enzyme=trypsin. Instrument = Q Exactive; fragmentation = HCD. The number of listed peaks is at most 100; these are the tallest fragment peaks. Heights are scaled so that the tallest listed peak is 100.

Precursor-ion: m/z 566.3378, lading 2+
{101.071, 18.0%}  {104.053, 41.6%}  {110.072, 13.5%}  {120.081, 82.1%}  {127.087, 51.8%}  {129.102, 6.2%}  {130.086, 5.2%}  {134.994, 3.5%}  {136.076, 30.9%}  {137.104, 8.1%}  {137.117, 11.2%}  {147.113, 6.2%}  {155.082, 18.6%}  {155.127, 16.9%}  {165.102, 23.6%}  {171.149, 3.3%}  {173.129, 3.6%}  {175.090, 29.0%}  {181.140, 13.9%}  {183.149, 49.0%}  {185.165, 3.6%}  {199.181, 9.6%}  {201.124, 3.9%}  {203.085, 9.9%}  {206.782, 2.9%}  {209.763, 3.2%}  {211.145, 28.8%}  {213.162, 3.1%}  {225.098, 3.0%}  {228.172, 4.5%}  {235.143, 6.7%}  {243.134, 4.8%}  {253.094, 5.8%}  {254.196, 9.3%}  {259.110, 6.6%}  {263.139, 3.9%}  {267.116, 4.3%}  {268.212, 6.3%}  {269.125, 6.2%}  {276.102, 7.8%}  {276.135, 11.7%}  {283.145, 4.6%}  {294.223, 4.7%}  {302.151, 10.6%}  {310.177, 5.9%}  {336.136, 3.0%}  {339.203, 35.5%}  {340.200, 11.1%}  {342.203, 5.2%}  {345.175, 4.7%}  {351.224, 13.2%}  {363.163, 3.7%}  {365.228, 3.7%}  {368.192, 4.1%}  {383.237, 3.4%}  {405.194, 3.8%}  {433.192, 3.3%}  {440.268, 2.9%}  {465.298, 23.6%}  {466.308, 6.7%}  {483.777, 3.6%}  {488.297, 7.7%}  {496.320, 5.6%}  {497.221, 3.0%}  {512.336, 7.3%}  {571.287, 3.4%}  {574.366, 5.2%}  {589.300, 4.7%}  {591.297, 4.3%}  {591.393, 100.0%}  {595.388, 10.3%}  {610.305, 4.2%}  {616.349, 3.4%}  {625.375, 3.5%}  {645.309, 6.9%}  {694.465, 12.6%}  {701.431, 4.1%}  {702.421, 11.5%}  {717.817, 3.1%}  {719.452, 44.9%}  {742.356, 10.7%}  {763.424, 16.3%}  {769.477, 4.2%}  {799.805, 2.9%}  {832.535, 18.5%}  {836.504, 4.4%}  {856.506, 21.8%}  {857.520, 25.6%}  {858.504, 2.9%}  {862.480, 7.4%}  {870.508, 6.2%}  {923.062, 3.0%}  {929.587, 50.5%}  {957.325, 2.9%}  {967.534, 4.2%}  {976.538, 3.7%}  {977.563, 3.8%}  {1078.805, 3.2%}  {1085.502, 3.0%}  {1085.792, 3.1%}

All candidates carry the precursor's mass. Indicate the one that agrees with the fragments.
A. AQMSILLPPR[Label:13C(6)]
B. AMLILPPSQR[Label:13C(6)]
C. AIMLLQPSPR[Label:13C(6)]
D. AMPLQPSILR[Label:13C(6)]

Final answer: D, AMPLQPSILR[Label:13C(6)]. Number of matched b and y ions: 1 for A, 4 for B, 2 for C and 8 for D.

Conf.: 0.99
Peak labels:
Q immonium: 101.071
M immonium: 104.053
a2: 175.090
y1: 181.140
b2: 203.085
y2: 294.223
int. PLQ: 339.203
y6-H2O^2: 351.224
y8^2: 465.298
y5-NH3: 574.366
y5: 591.393
y6-NH3: 702.421
y6: 719.452
y7: 832.535
y8: 929.587